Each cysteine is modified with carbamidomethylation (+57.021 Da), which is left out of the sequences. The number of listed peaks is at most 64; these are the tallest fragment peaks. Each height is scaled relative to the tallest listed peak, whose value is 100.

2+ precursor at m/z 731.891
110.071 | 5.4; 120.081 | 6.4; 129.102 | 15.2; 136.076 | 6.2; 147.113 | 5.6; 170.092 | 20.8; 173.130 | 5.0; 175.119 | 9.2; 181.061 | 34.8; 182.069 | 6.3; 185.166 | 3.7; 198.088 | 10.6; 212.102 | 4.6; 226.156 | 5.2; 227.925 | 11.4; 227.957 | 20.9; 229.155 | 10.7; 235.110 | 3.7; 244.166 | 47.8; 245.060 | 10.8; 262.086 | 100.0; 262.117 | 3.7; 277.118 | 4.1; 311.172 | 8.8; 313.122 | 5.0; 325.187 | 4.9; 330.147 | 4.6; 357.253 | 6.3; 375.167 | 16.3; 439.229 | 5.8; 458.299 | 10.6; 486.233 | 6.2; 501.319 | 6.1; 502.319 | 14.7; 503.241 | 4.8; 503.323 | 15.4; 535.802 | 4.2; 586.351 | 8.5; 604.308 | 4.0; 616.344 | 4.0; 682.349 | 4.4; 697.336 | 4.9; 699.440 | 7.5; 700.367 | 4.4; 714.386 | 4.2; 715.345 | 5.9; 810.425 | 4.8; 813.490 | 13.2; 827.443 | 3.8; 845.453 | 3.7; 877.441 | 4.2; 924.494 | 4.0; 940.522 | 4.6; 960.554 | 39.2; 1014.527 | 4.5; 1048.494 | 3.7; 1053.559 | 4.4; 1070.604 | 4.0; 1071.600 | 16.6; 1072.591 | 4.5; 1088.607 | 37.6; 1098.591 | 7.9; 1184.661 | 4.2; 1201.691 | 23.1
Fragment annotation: 147.113 y(1) | 244.166 y(2) | 357.253 y(3) | 458.299 y(4) | 586.351 y(5) | 699.440 y(6) | 813.490 y(7) | 960.554 y(8) | 1088.607 y(9) | 1201.691 y(10) | 262.086 b(2) | 375.167 b(3) | 129.102 y(1)-H2O | 226.156 y(2)-H2O | 1070.604 y(9)-H2O | 1071.600 y(9)-NH3 | 535.802 y(9)-H2O²⁺ | 1184.661 y(10)-NH3 | 198.088 b(2)-CH4SO | 245.060 b(2)-NH3 | 311.172 b(3)-CH4SO | 439.229 b(4)-CH4SO | 262.117 int. FN | 120.081 imm F
Sequences that fit: {"NM[Oxidation]IQFNLQTLPK": "99%"}
Modifications: oxidation on M2; Molecular formula: C65H107N17O19S; Monoisotopic mass: 1461.7650 Da; Matched intensity: 59%; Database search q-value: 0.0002; Measured neutral mass: 1461.767 Da; Residues the ladder does not order: N1-M2

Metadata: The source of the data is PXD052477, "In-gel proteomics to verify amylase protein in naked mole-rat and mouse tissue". The study's record names Mus musculus and Heterocephalus glaber. Peptides were generated by digestion with trypsin. Fragment spectra were generated by HCD and measured on Orbitrap Exploris 480.